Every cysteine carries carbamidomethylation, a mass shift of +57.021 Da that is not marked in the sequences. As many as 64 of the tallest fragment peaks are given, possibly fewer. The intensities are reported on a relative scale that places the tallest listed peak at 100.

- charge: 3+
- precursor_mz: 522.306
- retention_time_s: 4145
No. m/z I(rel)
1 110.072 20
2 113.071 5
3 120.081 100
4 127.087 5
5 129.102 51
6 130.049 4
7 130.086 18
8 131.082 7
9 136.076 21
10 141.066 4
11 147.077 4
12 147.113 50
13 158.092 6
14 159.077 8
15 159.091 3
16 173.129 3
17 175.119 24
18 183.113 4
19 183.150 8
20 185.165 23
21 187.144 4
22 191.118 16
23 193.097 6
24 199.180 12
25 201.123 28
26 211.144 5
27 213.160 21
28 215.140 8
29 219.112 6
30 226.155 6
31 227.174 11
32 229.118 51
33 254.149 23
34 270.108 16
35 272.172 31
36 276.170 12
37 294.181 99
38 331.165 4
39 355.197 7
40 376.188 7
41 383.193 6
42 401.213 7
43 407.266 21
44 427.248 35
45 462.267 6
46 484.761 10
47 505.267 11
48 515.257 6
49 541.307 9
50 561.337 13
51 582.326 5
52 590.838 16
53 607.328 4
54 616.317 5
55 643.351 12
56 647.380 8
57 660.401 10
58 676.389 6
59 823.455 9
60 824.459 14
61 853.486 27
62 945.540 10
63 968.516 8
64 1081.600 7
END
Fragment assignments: 175.119 = y1 +R, 272.172 = y2 +P, 401.213 = y3 +E, 515.257 = y4 +N, 643.351 = y5 +K, 853.486 = y7 +PL, 427.248 = y7²⁺, 968.516 = y8 +D, 484.761 = y8²⁺, 1081.600 = y9 +L, 541.307 = y9²⁺, 590.838 = y10²⁺ +V, 159.077 = b2 +GT, 647.380 = b12²⁺, 158.092 = y1-NH3, 582.326 = y10-NH3²⁺, 141.066 = b2-H2O, 254.149 = b3-H2O, 131.082 = a2
Top candidate: GTLLVLDPLKNEPR [very strong, 99%]
PTMs: none
Chemical formula: C70H121N19O21
Calculated monoisotopic mass: 1563.8984 Da
Precursor neutral mass: 1563.896 Da
Stretches of unproven order: G1-T2, P8-L9

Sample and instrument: Taxon: Myxococcus xanthus DK 1622. Sample conditions: strain: DK1622 derivative. Proteins were cut into peptides with trypsin. The mass spectrometer was Q Exactive.